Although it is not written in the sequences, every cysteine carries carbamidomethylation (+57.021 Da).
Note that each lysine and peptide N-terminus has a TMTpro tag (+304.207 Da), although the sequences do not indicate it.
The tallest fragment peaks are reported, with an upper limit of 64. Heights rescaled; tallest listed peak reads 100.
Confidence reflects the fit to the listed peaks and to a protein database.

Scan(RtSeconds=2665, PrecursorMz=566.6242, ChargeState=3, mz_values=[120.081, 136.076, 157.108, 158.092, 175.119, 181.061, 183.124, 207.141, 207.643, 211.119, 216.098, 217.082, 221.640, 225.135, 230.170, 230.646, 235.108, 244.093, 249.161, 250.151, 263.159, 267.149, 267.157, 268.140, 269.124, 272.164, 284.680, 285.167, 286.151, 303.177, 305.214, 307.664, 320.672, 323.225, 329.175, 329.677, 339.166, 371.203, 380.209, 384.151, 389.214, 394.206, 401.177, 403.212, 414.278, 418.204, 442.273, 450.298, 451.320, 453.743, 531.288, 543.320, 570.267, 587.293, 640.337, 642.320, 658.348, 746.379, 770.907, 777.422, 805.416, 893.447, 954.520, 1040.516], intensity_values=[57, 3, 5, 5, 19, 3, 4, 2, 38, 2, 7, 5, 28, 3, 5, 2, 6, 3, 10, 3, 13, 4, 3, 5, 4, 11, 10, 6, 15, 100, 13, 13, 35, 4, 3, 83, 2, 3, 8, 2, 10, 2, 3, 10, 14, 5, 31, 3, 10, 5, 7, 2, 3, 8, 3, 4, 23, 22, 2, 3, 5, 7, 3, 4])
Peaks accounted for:
y1+ +R 175.119
y2+ +Q 303.177
y3+ +D 418.204
y4+ +L 531.288
y6+ +SQ 746.379
y7+ +F 893.447
y8+ +F 1040.516
b1+ +H 442.273
b1++ 221.640
b2+ +T 543.320
b2++ 272.164
b3+ +D 658.348
b3++ 329.677
b4+ +F 805.416
b4++ 403.212
y1-H2O+ 157.108
y1-NH3+ 158.092
y2-H2O+ 285.167
y2-NH3+ 286.151
y3-NH3+ 401.177
y5-NH3+ 642.320
b2-H2O++ 263.159
b3-H2O+ 640.337
b3-H2O++ 320.672
b4-H2O++ 394.206
a1+ 414.278
a4+ 777.422
int(SQ) 216.098
int(TD) 217.082
int(FS) 235.108
int(DQ) 244.093
F immonium 120.081
tag ion 305.214
Peptide call: HTDFFSQLDQR
Estimated confidence: 99%
Formula: C69[13C]7H113N19[15N]2O23
Monoisotopic mass: 1696.8494 Da
Precursor error: +0.8 ppm
Bond coverage: 9 of 10
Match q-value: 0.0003
Neutral mass: 1696.851 Da
Stretches of unproven order: S6-Q7

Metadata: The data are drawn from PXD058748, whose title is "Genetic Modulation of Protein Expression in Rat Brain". The sample material stems from Rattus norvegicus. Sample details: material: whole brain. Enzymatic digestion was performed using trypsin. Fragmentation: HCD; instrument: Orbitrap Fusion.